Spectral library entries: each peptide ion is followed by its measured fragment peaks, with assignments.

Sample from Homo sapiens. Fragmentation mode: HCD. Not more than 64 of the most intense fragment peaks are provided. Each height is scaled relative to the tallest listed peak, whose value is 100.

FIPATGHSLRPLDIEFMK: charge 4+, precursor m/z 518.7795
110.071 2 immonium H
120.080 42 immonium F
129.102 7 y1-H2O
130.086 6 y1-NH3
141.102 10 int. PA-CO
147.112 9 y1
149.044 10
167.055 15
169.096 10 int. PA
221.083 3
223.063 4
233.164 52 a2
239.094 6
261.159 8 b2
270.143 2 int. PAT
278.152 5 y2
281.049 11
299.060 100
344.975 11
359.027 13
415.034 27
425.219 6 y3
449.238 2
449.487 4
453.739 8 b9-H2O++
453.991 10
464.221 2 int. PATGH
495.930 2 y12+++
496.268 2 y12+++ M+1
496.984 2
503.105 2
542.619 3
548.622 5 y14+++
566.632 2
572.302 7 y15+++
573.305 10
598.649 7
598.982 11 b16+++
604.652 32 y16+++
604.985 39 y16+++ M+1
610.321 3
629.848 3
631.353 3 y10++
645.842 2
667.344 5 y5
674.865 7 y11++
683.858 2
685.366 4
685.859 3
694.367 17
719.373 2
743.399 4 y12++
758.894 3
767.902 6
768.404 6
771.905 8 y13++
813.922 2 y14-NH3++
822.428 19 y14++
848.939 2 y15-H2O++
857.946 14 y15++
977.517 2
992.503 2 y8
1219.627 2
1220.647 2
Estimated probability: 99%

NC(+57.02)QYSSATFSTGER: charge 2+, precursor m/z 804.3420
175.119 6 y1
186.123 4
193.215 3
220.074 4
220.097 4
267.698 5
275.080 46 b2
289.097 7 int. C(+57.02)Q
292.107 5
312.131 4
341.216 8
361.182 6 y3
386.114 4 b3-NH3
403.139 32 b3
421.544 4
424.376 6
462.229 8 y4
480.232 5
504.156 4
549.262 19 y5
560.070 32
658.794 5 y12-NH3++
696.331 18 y6
706.819 5
750.349 6
750.856 7
752.391 39
759.190 5
797.378 31 y7
798.371 7
868.415 32 y8
955.442 49 y9
1042.477 100 y10
1187.548 6
1205.545 97 y11
1316.581 12 y12-NH3
1333.610 32 y12
1335.607 5
1580.859 8
Estimated probability: 99%

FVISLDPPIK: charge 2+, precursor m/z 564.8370
141.102 2
143.118 2
147.113 5 y1
169.097 2
173.128 3 int. IS-CO
175.119 2
183.149 2 int. PI-CO
185.092 2
185.165 3 int. VI-CO
186.123 12
197.128 1
199.180 2
201.123 6 int. IS
211.144 2 int. PI
213.160 1 int. VI
214.119 3
219.149 63 a2
228.134 2
243.133 2
247.144 32 b2
260.196 4 y2
299.171 2
308.196 4 int. PPI
316.149 1 int. SLD
326.207 7
357.250 7 y3
360.227 2 b3
429.238 4
432.276 1
436.290 5 y4-H2O
448.786 1
454.302 100 y4
460.266 2
502.323 2
524.273 2
541.299 2
559.773 1
559.864 2
569.330 4 y5
577.342 2
615.406 2
682.413 7 y6
715.447 1
736.421 2
761.418 1
769.445 38 y7
785.515 5
789.462 1
806.459 2
827.466 1
828.504 2
882.529 53 y8
886.511 3
896.550 5
913.566 4
914.580 3
915.567 2
981.596 2 y9
1022.623 2
Estimated probability: 99%